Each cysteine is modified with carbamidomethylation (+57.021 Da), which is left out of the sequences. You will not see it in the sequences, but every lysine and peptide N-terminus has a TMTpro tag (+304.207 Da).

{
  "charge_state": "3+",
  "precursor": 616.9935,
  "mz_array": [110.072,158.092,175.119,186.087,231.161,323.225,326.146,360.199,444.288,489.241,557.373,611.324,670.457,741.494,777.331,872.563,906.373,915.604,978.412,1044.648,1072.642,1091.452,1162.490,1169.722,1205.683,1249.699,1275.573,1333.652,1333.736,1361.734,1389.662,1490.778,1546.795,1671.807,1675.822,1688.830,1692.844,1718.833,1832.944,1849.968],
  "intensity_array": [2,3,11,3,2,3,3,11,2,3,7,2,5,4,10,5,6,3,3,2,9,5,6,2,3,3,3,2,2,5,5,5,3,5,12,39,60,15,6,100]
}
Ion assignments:
158.09	y1-17
175.12	y1
231.16	b1^2
360.20	y3
489.24	y4
557.37	b2-17
670.46	b3-17
741.49	b4-17
777.33	y6
872.56	b5
906.37	y7
1044.65	a7
1072.64	b7
1091.45	y9
1162.49	y10
1275.57	y11
1546.80	b11
Assignment: RLLANAECQEGQR
Confidence: 0.99
PTMs: only the fixed ones
Calculated mass: 1847.9597 Da
Error: -0.5 ppm
Explained intensity: 25%
From protein: Titin (TTN, A0A9F5I8Y1)
Location: 31093-31105
Organism: Python bivittatus
Residues whose order the peaks leave open: C8-Q9

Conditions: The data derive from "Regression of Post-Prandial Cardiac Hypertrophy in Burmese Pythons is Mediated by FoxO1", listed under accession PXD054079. Taxon: Python bivittatus. The sample: material: heart ventricle tissue; mixed: pooled feeding timepoints (TMT multiplex). Enzymatic digestion was performed using trypsin. Spectra were acquired on Q Exactive HF-X. The peak lists were processed by MaxQuant, which moves fragments of known charge to their 1+ m/z.